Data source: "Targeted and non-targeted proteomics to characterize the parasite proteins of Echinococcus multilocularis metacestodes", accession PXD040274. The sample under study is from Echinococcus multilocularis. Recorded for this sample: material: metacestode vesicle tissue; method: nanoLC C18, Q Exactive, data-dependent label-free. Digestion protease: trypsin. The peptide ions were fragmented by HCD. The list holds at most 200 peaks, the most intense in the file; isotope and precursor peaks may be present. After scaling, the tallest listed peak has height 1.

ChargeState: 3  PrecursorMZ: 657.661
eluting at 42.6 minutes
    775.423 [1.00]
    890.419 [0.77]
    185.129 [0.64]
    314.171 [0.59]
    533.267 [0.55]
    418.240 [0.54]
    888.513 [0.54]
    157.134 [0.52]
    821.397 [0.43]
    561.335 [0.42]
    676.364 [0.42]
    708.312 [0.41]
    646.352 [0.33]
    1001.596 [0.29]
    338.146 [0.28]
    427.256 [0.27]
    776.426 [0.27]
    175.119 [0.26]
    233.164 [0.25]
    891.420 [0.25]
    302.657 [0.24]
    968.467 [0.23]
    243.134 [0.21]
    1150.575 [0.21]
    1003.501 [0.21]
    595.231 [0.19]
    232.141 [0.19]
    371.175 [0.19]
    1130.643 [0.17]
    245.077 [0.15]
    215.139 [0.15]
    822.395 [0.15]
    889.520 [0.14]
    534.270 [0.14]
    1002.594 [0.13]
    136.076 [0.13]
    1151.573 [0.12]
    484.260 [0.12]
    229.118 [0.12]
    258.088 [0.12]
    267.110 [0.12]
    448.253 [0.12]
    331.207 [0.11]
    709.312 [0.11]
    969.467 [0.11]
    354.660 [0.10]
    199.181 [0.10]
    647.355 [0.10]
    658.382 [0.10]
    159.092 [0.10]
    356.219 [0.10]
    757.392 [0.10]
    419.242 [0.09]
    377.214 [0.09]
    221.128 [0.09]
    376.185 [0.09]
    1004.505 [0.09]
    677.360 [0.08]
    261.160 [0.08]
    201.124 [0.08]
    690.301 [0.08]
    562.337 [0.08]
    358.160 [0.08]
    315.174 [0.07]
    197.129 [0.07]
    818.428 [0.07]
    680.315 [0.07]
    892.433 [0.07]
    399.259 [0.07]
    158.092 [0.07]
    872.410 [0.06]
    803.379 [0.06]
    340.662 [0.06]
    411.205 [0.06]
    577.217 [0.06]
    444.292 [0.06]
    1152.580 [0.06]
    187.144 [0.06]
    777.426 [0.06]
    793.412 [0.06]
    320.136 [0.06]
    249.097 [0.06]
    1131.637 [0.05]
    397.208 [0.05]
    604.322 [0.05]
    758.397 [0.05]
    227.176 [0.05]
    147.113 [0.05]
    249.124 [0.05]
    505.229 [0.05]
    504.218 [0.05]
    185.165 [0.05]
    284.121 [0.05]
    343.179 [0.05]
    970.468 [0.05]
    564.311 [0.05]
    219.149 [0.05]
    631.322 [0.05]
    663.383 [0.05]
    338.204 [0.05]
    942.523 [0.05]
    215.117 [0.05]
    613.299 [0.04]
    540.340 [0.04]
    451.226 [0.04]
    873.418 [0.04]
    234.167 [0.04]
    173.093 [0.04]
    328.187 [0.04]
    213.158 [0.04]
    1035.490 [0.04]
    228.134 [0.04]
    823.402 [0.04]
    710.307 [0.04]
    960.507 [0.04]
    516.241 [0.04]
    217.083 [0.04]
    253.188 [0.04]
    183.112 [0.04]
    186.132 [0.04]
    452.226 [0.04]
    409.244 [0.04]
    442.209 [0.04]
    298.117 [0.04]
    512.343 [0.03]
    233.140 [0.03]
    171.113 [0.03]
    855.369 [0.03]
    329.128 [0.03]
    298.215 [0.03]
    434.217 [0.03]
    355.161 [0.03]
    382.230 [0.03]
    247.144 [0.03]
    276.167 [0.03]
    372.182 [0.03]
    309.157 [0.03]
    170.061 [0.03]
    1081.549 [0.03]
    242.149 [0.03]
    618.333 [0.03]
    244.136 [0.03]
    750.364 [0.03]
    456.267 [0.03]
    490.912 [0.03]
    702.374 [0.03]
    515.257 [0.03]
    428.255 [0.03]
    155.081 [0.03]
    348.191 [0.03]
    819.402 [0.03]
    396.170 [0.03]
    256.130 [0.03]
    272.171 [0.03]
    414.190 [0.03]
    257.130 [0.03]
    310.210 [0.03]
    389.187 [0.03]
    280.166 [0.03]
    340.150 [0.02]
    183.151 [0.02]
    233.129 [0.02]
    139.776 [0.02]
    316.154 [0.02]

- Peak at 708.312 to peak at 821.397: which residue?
  The match is leucine or isoleucine (L/I): gap 113.085, residue mass 113.084.

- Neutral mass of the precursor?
  1969.961 Da, from (m/z − 1.00728) × 3.

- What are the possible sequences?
  EHAPC[Carbamidomethyl]LIFIDEIDSVGR (confidence 99%)

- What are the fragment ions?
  [(158.092, "y1-17"), (175.119, "y1"), (215.117, "y2-17"), (232.141, "y2"), (249.097, "b2-18"), (267.110, "b2"), (298.117, "b5^2"), (320.136, "b3-18"), (329.128, "internal-APC[Carbamidomethyl]"), (331.207, "y3"), (338.146, "b3"), (340.150, "internal-IDE-18"), (354.660, "b6^2"), (355.161, "b6^2 iso1"), (358.160, "internal-IDE"), (371.175, "internal-PC[Carbamidomethyl]L"), (376.185, "internal-FID"), (411.205, "b7^2"), (418.240, "y4"), (419.242, "y4 iso1"), (442.209, "internal-APC[Carbamidomethyl]L"), (484.260, "internal-PC[Carbamidomethyl]LI"), (505.229, "internal-FIDE"), (515.257, "y5-18"), (516.241, "y5-17"), (533.267, "y5"), (534.270, "internal-C[Carbamidomethyl]LIF"), (577.217, "b5-18"), (595.231, "b5"), (631.322, "internal-PC[Carbamidomethyl]LIF"), (646.352, "y6"), (647.355, "y6 iso1"), (680.315, "a6"), (690.301, "b6-18"), (708.312, "b6"), (709.312, "b6 iso1"), (757.392, "y7-18"), (758.397, "y7-18 iso1"), (803.379, "b7-18"), (821.397, "b7"), (822.395, "b7 iso1"), (823.402, "b7 iso2"), (872.410, "y8-18"), (873.418, "y8-18 iso1"), (890.419, "y8"), (891.420, "y8 iso1"), (968.467, "b8"), (969.467, "b8 iso1"), (970.468, "b8 iso2"), (1003.501, "y9"), (1004.505, "y9 iso1"), (1081.549, "b9"), (1150.575, "y10"), (1151.573, "y10 iso1"), (1152.580, "y10 iso2")]
Probable co-eluting peptide: ALELIVDLATTR (2+, m/z 657.89): b2 185.129, y2 276.167, b3 314.171, y3 377.214, b4 427.256, y4 448.253, b5 540.340, y5 561.335, y6 676.364, y8 888.513, y9 1001.596, y10 1130.643